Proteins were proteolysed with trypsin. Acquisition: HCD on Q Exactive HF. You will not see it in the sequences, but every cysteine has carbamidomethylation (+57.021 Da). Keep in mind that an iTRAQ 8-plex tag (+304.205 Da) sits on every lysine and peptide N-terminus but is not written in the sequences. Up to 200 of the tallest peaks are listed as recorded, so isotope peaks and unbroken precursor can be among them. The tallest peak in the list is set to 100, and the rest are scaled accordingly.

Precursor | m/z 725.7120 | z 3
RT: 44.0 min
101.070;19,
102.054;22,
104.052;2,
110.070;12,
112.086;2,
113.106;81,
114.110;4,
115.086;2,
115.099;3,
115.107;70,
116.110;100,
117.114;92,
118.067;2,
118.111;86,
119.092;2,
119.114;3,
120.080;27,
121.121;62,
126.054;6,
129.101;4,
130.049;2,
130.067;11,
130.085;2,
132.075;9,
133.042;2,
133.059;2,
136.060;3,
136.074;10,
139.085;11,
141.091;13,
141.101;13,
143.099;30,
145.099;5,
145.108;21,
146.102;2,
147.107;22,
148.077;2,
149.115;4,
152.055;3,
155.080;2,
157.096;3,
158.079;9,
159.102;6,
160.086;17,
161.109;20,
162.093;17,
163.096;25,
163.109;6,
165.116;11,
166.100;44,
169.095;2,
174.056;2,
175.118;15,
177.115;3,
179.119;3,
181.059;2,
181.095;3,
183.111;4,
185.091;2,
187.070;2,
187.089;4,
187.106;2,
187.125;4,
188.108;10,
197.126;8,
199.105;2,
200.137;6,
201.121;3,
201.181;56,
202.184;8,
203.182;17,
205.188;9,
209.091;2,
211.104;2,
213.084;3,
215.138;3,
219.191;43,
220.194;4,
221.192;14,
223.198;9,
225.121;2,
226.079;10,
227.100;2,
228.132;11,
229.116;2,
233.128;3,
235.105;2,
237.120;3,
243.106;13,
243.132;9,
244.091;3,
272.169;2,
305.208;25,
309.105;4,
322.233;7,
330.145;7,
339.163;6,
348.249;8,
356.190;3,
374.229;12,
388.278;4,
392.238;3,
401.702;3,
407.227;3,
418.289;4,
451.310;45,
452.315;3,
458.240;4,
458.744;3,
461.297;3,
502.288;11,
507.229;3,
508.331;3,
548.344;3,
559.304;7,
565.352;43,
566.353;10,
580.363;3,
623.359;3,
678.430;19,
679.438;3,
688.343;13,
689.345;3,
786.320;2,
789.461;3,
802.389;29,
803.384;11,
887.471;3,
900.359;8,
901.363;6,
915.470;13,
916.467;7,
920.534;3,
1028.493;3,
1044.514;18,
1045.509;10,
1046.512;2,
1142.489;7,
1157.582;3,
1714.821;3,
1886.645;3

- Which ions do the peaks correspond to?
  451.310 y1 +K; 565.352 y2 +N; 678.430 y3 +L; 920.534 y5 +NQ; 786.320 b4; 900.359 b5 +N; 1142.489 b7 +LE; 789.461 y4-NH3; 502.288 b2-H3PO4; 559.304 b3-H3PO4; 688.343 b4-H3PO4; 802.389 b5-H3PO4; 915.470 b6-H3PO4; 1044.514 b7-H3PO4; 1157.582 b8-H3PO4; 101.070 Q immonium; 102.054 E immonium; 305.208 tag ion; 113.106 tag reporter; 114.110 tag reporter; 115.107 tag reporter; 116.110 tag reporter; 117.114 tag reporter; 118.111 tag reporter; 119.114 tag reporter; 121.121 tag reporter; 452.315 y1 M+1; 566.353 y2 M+1; 679.438 y3 M+1; 689.345 b4-H3PO4 M+1; 901.363 b5 M+1; 916.467 b6-H3PO4 M+1; 1045.509 b7-H3PO4 M+1; 1046.512 b7-H3PO4 M+2

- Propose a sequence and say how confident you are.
  S(ph)QGENLELNQLNK [firm]